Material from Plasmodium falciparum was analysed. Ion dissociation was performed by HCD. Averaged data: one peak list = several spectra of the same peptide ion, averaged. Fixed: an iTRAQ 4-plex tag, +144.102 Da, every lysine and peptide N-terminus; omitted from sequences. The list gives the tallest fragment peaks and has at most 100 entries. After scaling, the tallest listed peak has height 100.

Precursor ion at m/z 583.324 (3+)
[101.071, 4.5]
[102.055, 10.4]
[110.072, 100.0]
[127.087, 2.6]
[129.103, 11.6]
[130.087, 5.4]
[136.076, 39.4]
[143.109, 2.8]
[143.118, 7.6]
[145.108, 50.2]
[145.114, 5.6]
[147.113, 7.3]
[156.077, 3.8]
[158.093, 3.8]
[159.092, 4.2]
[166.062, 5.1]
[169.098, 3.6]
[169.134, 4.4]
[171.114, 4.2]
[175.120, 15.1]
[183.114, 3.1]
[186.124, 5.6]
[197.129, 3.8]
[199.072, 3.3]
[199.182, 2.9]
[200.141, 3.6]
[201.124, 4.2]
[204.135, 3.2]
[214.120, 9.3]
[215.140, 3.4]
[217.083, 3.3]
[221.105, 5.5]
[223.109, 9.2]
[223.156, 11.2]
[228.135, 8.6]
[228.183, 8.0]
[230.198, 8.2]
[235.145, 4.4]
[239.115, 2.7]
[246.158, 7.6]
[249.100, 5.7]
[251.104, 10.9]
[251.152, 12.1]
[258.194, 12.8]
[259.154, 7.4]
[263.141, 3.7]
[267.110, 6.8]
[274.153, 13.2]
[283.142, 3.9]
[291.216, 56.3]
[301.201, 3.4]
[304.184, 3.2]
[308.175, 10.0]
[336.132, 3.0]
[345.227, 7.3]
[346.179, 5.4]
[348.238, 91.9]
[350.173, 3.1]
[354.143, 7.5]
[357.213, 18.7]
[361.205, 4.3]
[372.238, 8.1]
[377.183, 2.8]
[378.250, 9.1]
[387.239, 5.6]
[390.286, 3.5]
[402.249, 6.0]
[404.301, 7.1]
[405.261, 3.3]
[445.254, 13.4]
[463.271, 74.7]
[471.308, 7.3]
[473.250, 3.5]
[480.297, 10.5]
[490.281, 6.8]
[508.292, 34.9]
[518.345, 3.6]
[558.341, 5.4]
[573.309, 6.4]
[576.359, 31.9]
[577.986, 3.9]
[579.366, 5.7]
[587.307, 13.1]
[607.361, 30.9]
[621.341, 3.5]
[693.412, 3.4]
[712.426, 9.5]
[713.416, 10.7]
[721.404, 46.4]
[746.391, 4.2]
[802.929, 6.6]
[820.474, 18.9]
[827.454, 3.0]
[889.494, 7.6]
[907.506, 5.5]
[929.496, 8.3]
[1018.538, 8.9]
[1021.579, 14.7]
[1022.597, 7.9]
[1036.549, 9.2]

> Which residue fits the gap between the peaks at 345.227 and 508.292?
The gap comes to 163.065. The residue that fits is tyrosine (Y), residue mass 163.063.

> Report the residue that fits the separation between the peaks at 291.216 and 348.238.
gap=57.022; residue=glycine (G); residue mass=57.021

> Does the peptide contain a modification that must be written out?
No modification to report.

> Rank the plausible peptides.
LSYVNVSEHLNGK
Reliability: 0.99

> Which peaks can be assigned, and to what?
H immonium (110.072), y2 (348.238), y1 (291.216), tag ion (145.108), b5 (721.404), Y immonium (136.076), b3 (508.292), b4 (607.361), b6 (820.474), y3-NH3 (445.254), b9++ (587.307), b1 (258.194), int. HL (251.152), int. HL-CO (223.156), int. SY (251.104), a3 (480.297), E immonium (102.055), y5 (712.426), int. VN (214.120), int. SY-CO (223.109), b8 (1036.549), b8-H2O (1018.538), int. LN (228.135), a1 (230.198), b7-H2O (889.494), int. SEH (354.143), b2 (345.227), b3-H2O (490.281), int. EH (267.110), int. EH-H2O (249.100), a4 (579.366), int. VN-CO (186.124), b7 (907.506), y4-NH3 (558.341), int. YV-CO (235.145), int. YV (263.141), int. LN-CO (200.141), a5 (693.412), int. SE (217.083), int. SE-H2O (199.072), int. SYV (350.173), int. SEH-H2O (336.132), int. YVN (377.183), int. EH-CO (239.115)

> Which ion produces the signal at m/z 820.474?
The signal at m/z 820.474 is annotated b6: the first 6 residues (LSYVNV), charge 1+.